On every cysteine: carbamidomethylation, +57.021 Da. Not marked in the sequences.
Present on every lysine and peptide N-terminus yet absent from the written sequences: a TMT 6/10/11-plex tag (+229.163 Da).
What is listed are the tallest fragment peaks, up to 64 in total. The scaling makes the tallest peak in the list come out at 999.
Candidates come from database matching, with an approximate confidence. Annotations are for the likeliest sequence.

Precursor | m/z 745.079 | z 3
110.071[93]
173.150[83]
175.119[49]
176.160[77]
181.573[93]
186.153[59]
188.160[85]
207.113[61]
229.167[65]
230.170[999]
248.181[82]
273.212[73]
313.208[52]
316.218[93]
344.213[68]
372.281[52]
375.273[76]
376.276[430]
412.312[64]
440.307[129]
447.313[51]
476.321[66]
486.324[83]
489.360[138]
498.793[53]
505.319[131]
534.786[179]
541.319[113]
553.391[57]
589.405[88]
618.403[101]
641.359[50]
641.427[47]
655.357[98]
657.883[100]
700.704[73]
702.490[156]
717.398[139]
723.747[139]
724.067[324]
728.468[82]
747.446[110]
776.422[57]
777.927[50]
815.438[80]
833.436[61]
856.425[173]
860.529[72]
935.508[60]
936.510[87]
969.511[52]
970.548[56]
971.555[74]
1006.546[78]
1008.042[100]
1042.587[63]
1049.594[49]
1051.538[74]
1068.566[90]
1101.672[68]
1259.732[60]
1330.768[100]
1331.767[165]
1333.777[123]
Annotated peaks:
230.170 → cleaved tag
376.276 → y1
723.747 → p-64^3
489.360 → y2
747.446 → y4
618.403 → y3
316.218 → a1
1068.566 → b7-64
936.510 → y13-18^2
971.555 → y6-17
860.529 → y5
344.213 → b1
1101.672 → y7
First choice: NM[Oxidation]IREQDLQLEELK, 99%
Modifications: oxidation on M2
Matched intensity: 35%
Source protein: General vesicular transport factor p115 (Uso1, Q9Z1Z0)
Position in protein: 657-670
Species: Mus musculus
Precursor neutral mass: 2232.215 Da
Stretches of unproven order: M2-D7, L8-Q9

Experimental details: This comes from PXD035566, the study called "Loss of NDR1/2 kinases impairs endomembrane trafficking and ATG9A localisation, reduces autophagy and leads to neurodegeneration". Sample species: Mus musculus. Hippocampus lysis, trypsin digestion, TMT 10-plex labelling, pooling, C18 cleanup, sequential TiO2/Fe-NTA phosphoenrichment (flow-through for total proteome), high-pH reversed-phase fractionation; DDA on Orbitrap Eclipse with HCD MS2 or SPS MS3. Sample details: strain: C57BL/6J background; material: hippocampus; time: postnatal day 20; extract: total proteome (phospho-enrichment flow-through), high-pH reversed-phase fraction; tmt mix: 5 control and 5 Ndr1/2 double knockout hippocampi; fraction: high-pH fraction 4. Proteins were cut into peptides with trypsin. The instrument in this experiment was Orbitrap Eclipse; ions were fragmented by HCD.